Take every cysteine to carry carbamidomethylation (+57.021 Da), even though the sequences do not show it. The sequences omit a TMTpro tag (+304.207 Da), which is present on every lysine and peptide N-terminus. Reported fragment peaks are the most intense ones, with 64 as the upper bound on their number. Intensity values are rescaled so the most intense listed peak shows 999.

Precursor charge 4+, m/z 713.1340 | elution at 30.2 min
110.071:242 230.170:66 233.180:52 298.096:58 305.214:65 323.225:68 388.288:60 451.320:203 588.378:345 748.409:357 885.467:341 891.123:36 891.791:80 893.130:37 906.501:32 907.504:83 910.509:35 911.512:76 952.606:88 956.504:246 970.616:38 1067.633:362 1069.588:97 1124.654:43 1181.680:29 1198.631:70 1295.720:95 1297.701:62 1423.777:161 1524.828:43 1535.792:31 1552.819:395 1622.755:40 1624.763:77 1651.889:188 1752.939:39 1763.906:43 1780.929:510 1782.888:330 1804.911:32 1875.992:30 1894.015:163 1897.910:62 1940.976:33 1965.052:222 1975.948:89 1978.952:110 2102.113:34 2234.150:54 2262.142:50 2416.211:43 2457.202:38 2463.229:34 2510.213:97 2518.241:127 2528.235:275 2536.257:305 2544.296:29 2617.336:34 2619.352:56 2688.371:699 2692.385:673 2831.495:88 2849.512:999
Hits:
1) TNKN[Deamidated]GGNQEVEIAHCHK | 99%
Elemental formula: C102[13C]21H200N30[15N]6O38S; Monoisotopic mass: 2848.5072 Da; Share of listed intensity explained: 63%; Backbone bonds with an ion: 14 of 16; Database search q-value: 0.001; Protein: cAMP-dependent protein kinase type II-alpha regulatory subunit (Prkar2a, P12368); Position in protein: 313-329; Protein's organism: Rattus norvegicus; Measured neutral mass: 2848.507 Da
Peak annotations:
  110.07 imm. H
  298.10 int HC
  305.21 tag ion
  451.32 y1
  588.38 y2
  748.41 y3
  885.47 y4
  952.61 b3
  956.50 y5
  1067.63 b4
  1069.59 y6
  1124.65 b5
  1181.68 b6
  1198.63 y7
  1295.72 b7
  1297.70 y8
  1423.78 b8
  1524.83 a9
  1535.79 b9-17
  1552.82 b9
  1651.89 b10
  1752.94 a11
  1763.91 b11-17
  1780.93 b11
  1782.89 y13
  1875.99 b12-18
  1894.02 b12
  1897.91 y14
  1965.05 b13
  2102.11 b14
  2234.15 a15
  2262.14 b15
  2849.51 precursor

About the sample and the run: In terms of species, the sample is from Rattus norvegicus. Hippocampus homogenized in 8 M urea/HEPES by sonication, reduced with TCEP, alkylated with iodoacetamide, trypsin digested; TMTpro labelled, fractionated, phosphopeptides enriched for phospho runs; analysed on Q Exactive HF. Sample conditions: material: hippocampus; time: aged (70 weeks old at start); tmt mix: ethanol gavage and water gavage rats; fraction: 24. Protein cleavage by trypsin. Mass spectrometer: Q Exactive HF.